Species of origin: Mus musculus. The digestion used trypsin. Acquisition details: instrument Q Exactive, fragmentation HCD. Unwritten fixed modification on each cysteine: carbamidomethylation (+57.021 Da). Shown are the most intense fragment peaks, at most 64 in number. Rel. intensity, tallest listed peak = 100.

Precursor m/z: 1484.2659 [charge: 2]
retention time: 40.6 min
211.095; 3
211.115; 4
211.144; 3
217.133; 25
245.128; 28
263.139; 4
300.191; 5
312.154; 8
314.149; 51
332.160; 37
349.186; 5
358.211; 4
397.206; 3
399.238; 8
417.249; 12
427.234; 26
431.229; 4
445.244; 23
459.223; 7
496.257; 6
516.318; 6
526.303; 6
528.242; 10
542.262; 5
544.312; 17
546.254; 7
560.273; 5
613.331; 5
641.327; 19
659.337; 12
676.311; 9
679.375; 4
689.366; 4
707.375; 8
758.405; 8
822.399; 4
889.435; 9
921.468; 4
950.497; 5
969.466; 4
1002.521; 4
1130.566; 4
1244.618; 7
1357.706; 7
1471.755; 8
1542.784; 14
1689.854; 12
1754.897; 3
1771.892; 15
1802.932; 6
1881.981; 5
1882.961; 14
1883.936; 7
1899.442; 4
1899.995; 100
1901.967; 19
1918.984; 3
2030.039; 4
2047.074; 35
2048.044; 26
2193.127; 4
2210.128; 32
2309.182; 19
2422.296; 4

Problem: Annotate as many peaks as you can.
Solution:
211.144: internal PL
217.133: internal PF-CO
245.128: internal PF
263.139: internal VY
300.191: internal SIV
312.154: b(3)
314.149: internal PFS-H2O
332.160: internal PFS
358.211: internal FPL
431.229: a(4)
445.244: internal PFSI
459.223: b(4)
528.242: b(5)-H2O
544.312: internal PFSIV
546.254: b(5)
641.327: b(6)-H2O
659.337: b(6)
676.311: y(6)
707.375: internal PFSIVY
758.405: b(7)
889.435: y(8)
921.468: b(8)
950.497: y(17)^2
1002.521: y(9)
1130.566: y(10)
1244.618: y(11)
1357.706: y(12)
1471.755: y(13)
1542.784: y(14)
1689.854: y(15)
1802.932: y(16)
1881.981: y(17)-H2O
1882.961: y(17)-NH3
1899.995: y(17)
2030.039: y(18)-NH3
2047.074: y(18)
2210.128: y(19)
2309.182: y(20)
2422.296: y(21)

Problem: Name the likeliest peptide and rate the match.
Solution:
#1 DVPFSIVYFPLFANLNQLGRPSSEEK	99%